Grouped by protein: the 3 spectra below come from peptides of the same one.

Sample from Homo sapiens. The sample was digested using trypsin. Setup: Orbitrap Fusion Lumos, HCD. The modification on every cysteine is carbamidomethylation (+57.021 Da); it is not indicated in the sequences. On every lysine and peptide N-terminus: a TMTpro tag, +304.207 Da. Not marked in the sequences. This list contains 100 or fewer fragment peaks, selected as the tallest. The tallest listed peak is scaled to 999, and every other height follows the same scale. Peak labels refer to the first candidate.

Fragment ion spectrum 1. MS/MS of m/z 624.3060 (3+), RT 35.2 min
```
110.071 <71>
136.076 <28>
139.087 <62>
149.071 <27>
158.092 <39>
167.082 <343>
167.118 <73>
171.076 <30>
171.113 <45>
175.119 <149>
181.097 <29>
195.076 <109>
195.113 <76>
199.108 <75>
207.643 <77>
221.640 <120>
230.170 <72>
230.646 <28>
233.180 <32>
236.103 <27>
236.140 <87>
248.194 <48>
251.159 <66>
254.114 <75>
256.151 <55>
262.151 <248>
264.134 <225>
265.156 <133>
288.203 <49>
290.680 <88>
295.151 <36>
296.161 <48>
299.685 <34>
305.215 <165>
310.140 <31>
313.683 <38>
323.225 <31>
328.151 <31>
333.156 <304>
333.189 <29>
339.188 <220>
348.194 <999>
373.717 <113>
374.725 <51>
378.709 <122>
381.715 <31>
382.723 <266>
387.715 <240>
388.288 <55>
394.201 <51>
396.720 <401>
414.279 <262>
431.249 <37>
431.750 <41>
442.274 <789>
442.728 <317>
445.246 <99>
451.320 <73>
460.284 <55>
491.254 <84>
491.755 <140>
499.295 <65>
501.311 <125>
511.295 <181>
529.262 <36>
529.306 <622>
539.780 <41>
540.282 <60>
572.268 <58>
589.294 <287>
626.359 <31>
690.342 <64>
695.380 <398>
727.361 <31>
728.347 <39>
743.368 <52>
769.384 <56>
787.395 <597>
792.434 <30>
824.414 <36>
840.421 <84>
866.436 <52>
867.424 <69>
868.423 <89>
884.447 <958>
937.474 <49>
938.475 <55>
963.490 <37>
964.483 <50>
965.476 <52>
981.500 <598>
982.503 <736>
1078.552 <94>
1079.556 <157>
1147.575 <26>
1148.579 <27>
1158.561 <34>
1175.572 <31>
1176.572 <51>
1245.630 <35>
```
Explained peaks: Imm-H (110.071), y1-NH3 (158.092), internal-PP-CO (167.118), internal-PT-CO (171.113), y1 (175.119), internal-PT-H2O (181.097), internal-PP (195.113), internal-PT (199.108), b1++ (221.640), b2-H2O++ (256.151), y2 (262.151), b2++ (265.156), y5++ (295.151), internal-PPT (296.161), tag ion (305.215), internal-PTE-H2O (310.140), b3++ (313.683), internal-PTE (328.151), b4-H3PO4++ (348.194), y7++ (394.201), b5-H3PO4++ (396.720), a1 (414.279), b1 (442.274), y8++ (442.728), b6-H3PO4++ (445.246), y9++ (491.254), a2 (501.311), b2-H2O (511.295), b2 (529.306), y10++ (539.780), y5-NH3 (572.268), y5 (589.294), b3 (626.359), y6 (690.342), b4-H3PO4 (695.380), y7-H2O (769.384), y7 (787.395), b5-H3PO4 (792.434), y8-H2O (866.436), y8-NH3 (867.424), y8 (884.447), y9-H2O (963.490), y9 (981.500), y9 isotope (982.503), y10 (1078.552), y11-H3PO4 (1147.575), y11-H3PO4 isotope (1148.579)
Proposed peptides:
  HSPS[Phospho]PPPPTPTESR (confident, 99%)

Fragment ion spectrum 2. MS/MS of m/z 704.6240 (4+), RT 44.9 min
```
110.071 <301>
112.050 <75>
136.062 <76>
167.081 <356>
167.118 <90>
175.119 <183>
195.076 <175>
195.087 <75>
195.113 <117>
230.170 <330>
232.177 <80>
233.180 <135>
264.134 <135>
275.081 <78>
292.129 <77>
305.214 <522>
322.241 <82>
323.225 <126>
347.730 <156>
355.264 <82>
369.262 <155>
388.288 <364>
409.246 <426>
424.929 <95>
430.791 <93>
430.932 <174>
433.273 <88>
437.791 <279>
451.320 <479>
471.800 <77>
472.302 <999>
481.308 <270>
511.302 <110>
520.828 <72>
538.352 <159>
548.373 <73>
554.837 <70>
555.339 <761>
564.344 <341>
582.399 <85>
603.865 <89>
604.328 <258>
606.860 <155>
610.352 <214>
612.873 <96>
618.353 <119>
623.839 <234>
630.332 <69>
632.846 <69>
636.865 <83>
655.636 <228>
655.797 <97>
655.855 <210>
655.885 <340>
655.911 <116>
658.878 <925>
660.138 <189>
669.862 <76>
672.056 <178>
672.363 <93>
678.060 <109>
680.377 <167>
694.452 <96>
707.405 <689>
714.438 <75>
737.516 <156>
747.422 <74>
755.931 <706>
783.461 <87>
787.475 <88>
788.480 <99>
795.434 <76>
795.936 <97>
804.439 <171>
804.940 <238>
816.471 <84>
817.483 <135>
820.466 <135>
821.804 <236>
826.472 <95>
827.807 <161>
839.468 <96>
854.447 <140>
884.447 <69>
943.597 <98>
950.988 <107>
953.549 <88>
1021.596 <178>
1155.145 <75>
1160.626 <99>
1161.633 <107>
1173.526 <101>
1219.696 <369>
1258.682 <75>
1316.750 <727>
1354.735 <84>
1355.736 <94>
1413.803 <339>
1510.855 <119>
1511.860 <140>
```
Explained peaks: Imm-H (110.071), tag ion (305.214), y3++ (347.730), b1++ (369.262), b2++ (437.791), y1 (451.320), b3-H3PO4++ (472.302), y6++ (511.302), b4-H3PO4++ (520.828), b5-H3PO4++ (604.328), y8++ (610.352), y9++ (658.878), y3 (694.452), y10++ (707.405), b1 (737.516), y11-NH3++ (747.422), y11++ (755.931), b3-H3PO4 (943.597), y6 (1021.596), y8 (1219.696), y9 (1316.750), y10 (1413.803), y11 (1510.855), y11 isotope (1511.860)
Proposed peptides:
  KHS[Phospho]PS[Phospho]PPPPTPTESRK (confident, 99%)

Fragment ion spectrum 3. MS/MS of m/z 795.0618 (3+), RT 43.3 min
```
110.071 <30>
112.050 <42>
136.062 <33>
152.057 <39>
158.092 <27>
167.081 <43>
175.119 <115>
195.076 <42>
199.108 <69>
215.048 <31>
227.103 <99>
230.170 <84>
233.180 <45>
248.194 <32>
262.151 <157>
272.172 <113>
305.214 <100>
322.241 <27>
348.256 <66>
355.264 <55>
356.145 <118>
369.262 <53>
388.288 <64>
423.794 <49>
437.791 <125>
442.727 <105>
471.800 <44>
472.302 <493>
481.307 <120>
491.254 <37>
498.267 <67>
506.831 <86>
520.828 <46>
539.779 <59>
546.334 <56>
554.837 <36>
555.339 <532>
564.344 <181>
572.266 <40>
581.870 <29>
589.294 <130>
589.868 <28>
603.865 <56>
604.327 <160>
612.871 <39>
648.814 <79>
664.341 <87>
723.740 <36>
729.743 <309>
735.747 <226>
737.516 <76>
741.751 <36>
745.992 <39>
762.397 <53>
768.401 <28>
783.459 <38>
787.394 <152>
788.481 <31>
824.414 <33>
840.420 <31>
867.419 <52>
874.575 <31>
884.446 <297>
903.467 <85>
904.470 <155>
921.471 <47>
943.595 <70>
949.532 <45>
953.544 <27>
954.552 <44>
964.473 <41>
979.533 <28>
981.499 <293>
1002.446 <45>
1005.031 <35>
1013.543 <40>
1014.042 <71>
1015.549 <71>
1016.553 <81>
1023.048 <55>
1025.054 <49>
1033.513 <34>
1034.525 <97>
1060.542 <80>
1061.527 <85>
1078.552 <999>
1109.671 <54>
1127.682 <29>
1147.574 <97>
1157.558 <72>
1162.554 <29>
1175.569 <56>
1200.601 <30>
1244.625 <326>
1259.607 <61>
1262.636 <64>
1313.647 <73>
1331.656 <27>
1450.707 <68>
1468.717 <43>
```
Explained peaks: Imm-H (110.071), y1-NH3 (158.092), y1 (175.119), internal-PT (199.108), y2 (262.151), tag ion (305.214), b1++ (369.262), b2++ (437.791), y8++ (442.727), b3-H3PO4++ (472.302), y9++ (491.254), b4-H3PO4++ (520.828), y10++ (539.779), y5-NH3 (572.266), y5 (589.294), b5-H3PO4++ (604.327), b1 (737.516), prec-H3PO4+++ (762.397), y7 (787.394), y8-NH3 (867.419), b2 (874.575), y8 (884.446), b3-H3PO4 (943.595), y9-NH3 (964.473), y9 (981.499), y10-H2O (1060.542), y10 (1078.552), y11-H3PO4 (1147.574), y12-H3PO4 (1244.625)
Proposed peptides:
  KHS[Phospho]PS[Phospho]PPPPTPTESR (confident, 99%)

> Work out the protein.
SWI/SNF complex subunit SMARCC1 (SMARCC1, Q92922).

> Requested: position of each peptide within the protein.
KHSPSPPPPTPTESR (326-340), KHSPSPPPPTPTESRK (326-341), HSPSPPPPTPTESR (327-340).

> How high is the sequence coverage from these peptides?
Sequence coverage: 16/1105 residues, 1%.